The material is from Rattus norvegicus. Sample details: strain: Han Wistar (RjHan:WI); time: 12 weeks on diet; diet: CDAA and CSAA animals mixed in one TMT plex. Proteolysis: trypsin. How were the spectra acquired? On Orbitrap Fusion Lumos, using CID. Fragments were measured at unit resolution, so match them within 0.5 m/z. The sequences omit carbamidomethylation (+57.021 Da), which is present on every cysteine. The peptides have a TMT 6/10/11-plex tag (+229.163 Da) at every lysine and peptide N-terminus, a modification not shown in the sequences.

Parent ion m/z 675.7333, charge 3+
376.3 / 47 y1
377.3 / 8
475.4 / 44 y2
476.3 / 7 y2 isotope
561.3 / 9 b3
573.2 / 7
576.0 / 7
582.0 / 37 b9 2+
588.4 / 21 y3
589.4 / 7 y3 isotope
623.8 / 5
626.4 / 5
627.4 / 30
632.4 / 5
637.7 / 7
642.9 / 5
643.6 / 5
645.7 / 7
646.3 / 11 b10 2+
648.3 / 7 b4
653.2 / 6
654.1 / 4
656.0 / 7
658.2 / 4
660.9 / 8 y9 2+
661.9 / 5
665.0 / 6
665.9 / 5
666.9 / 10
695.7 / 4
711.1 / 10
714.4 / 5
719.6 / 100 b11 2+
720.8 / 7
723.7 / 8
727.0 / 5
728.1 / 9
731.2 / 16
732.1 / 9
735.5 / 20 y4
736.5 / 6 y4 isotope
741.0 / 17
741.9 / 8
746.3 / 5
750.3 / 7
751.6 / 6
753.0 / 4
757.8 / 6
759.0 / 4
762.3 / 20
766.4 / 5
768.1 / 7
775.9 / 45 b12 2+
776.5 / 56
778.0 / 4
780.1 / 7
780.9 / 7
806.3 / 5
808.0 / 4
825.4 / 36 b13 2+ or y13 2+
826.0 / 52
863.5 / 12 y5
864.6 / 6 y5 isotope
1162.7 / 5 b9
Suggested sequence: FAISGPFNVQFLVK
Reliability: almost certain
Elemental formula: C93[13C]8H155N19[15N]2O22 | Calculated monoisotopic mass: 2024.1865 Da | Error: -4.1 ppm | Explained intensity: 50% | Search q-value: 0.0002 | Protein: Carbamoyl-phosphate synthase [ammonia], mitochondrial (Cps1, P07756) | Location: 1234-1247 | Cleavage: one end was not made by the enzyme | Stretches of unproven order: F1-I3, P6-V9